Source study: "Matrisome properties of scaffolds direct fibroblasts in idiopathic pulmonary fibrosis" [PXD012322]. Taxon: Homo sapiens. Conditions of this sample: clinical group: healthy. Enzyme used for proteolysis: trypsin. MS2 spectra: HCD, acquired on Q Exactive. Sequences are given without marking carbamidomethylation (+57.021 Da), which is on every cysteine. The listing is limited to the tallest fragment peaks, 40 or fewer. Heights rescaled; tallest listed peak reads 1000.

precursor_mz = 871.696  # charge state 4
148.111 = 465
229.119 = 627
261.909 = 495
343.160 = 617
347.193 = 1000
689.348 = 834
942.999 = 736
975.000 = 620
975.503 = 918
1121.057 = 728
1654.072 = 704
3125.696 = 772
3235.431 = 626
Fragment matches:
347.193 y3 +AEK
689.348 y6 +DNI
975.000 b16 2+
1121.057 b18 2+ +YE
343.160 internal LDN
975.503 b16 2+ 13C
Best hit: GFM(ox)YDRPLRLNLLDLDYELAEQLDNIAEK
How sure: 60%
Observed mass: 3482.755 Da